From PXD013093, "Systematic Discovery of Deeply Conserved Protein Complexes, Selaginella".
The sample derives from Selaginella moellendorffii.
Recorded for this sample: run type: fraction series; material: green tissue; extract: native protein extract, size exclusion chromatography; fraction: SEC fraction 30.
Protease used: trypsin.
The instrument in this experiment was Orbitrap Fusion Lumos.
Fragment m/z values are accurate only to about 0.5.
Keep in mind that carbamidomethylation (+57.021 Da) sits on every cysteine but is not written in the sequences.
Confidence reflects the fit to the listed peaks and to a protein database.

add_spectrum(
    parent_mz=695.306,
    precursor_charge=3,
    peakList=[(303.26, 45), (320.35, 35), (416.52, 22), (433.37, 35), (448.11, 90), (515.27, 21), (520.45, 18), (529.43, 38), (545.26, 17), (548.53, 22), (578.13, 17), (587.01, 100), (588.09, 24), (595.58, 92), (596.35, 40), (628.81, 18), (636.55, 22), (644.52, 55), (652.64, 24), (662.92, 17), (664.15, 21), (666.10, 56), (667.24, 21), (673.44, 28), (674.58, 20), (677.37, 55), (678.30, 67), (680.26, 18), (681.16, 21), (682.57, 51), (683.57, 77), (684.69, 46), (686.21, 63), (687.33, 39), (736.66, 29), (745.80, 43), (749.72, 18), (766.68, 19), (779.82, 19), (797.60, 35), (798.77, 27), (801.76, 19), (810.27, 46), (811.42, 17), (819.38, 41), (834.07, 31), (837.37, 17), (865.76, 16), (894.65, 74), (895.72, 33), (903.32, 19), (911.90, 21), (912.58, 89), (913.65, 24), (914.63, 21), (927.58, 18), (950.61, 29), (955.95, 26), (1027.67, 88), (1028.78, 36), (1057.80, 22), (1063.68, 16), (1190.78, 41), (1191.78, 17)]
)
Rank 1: ISHGLQEEYDDDSFWSR (99%)
Modifications: none | Calculated monoisotopic mass: 2082.8919 Da | Intensity explained: 47% | Backbone bonds with an ion: 7 of 16 | From protein: Peptide N-acetyl-beta-D-glucosaminyl asparaginase amidase A N-terminal domain-containing protein (SELMODRAFT_11523, D8SGC1) | Location: 462-478
Labelled peaks: 587.01 is b10++ | 595.58 is y4 | 448.11 is b8++ | 912.58 is y7 | 1027.67 is y8 | 894.65 is b8 | 644.52 is b11++ | 682.57 is y5 | 745.80 is b13++ | 1190.78 is y9 | 529.43 is b9++ | 1028.78 is y8 isotope | 797.60 is y6 | 320.35 is b3-H2O | 895.72 is b8 isotope | 736.66 is b13-H2O++ | 913.65 is y7 isotope | 636.55 is b6 | 1057.80 is b9 | 903.32 is b15-H2O++ | 520.45 is b9-H2O++ | 578.13 is b10-H2O++ | 1191.78 is y9 isotope